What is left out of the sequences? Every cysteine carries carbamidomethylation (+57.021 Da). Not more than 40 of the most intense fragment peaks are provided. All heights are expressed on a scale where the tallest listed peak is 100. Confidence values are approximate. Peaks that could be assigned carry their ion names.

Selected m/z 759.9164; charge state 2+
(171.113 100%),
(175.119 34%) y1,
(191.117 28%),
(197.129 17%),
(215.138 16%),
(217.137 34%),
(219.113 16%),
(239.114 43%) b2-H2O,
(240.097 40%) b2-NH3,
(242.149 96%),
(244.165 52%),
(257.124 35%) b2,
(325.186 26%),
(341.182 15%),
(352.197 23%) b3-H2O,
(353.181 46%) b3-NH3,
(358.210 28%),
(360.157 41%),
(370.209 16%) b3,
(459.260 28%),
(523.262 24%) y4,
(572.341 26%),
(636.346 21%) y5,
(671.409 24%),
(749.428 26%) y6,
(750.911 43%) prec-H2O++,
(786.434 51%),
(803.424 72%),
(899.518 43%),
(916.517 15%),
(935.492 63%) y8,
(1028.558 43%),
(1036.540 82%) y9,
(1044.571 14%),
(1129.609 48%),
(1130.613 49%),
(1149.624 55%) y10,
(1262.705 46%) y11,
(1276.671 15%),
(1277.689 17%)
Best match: QQILTGELLSNFR - 99%
Mods: none | Matched intensity: 40% | Backbone bonds with an ion: 8 of 12 | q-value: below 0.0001 | Protein: Phosphatidic acid phosphatase type 2/haloperoxidase domain-containing protein (SPO0746, Q5LVF6) | Protein's organism: Ruegeria pomeroyi | Observed mass: 1517.818 Da | Order not shown by the fragments: G6-E7, S10-F12
Another precursor seems to contribute: GIAFTEIDVLTNPK, charge 2, m/z 759.42; its peaks: 171.113 is b2 | 242.149 is b3 | 244.165 is y2 | 358.210 is y3 | 572.341 is y5 | 671.409 is y6 | 786.434 is y7 | 899.518 is y8 | 1028.558 is y9 | 1129.609 is y10 | 1276.671 is y11

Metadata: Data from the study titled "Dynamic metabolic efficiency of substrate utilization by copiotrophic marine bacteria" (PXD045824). Species in the dataset: Alteromonas macleodii and Ruegeria pomeroyi DSS-3. Conditions of this sample: strain: DSS-3; material: cells; medium: acetate. The proteins had been digested by trypsin. Instrument of acquisition: Orbitrap Fusion.